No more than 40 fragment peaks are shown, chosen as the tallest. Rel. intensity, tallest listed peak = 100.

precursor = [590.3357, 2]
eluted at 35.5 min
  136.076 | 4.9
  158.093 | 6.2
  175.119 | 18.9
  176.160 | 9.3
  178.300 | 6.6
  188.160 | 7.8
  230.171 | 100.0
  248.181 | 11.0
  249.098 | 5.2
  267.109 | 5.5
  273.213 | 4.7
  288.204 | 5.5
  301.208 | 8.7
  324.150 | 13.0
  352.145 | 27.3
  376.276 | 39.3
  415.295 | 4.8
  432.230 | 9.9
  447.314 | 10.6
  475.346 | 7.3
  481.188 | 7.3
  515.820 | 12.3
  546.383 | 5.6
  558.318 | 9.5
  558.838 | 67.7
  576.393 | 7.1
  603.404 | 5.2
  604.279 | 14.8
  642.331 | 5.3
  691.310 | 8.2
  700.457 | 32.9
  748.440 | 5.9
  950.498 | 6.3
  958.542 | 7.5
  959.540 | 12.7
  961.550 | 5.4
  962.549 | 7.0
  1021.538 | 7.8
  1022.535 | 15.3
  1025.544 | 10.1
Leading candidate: [+229.1629]-SDGDSIK[+229.1629]
Est. probability: 0.95
Modified residues: a TMT 6/10/11-plex tag on the N-terminus and a TMT 6/10/11-plex tag on K7
Chemical formula: C44[13C]8H88N10[15N]2O18
Explained intensity: 33%
Backbone bonds with an ion: 4 of 6
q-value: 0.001
Fragment assignments: tag ion 230.171, y1 376.276, b2 432.230, y3 576.393, b4 604.279, b5 691.310, y5 748.440

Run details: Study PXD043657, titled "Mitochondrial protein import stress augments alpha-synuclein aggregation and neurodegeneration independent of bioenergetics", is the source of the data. Sample source (organism): Mus musculus. Experimental condition: material: spinal cord, Triton X-100 insoluble fraction; extract: 0.5% Triton X-100 insoluble fraction. Digestion was done with trypsin. Instrument = Orbitrap Fusion Lumos.